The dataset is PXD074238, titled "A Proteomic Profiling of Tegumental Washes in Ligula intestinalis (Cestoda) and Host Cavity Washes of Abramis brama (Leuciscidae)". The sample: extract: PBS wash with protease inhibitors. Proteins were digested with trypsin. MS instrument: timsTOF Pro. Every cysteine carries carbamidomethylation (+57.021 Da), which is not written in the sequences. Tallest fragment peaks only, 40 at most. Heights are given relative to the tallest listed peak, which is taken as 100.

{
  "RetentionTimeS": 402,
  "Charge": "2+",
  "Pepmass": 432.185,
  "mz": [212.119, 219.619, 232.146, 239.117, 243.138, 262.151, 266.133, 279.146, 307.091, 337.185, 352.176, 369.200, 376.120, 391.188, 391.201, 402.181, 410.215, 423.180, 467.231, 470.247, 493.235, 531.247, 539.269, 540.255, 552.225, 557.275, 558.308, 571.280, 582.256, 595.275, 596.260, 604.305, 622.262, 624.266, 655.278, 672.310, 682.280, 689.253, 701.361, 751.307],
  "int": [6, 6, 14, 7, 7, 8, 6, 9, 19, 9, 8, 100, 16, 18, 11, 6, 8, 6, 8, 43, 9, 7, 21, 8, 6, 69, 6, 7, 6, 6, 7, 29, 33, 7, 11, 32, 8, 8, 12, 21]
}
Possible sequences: {"[+27.9949]-YDSTHGR": "85%"}
PTMs: formylation on the N-terminus
Elemental formula: C35H50N12O14
Calculated mass: 862.3569 Da
Backbone bonds with an ion: 5 of 6
Observed mass: 862.355 Da
Peak labels: y3 at 369.200; y5 at 557.275; y4 at 470.247; y6 at 672.310; y5-H2O at 539.269; b2 at 307.091; b3-H2O at 376.120; y6-NH3 at 655.278; y5^2 at 279.146; y3-NH3 at 352.176; y5-NH3 at 540.255; b6 at 689.253; precursor-H2O^2 at 423.180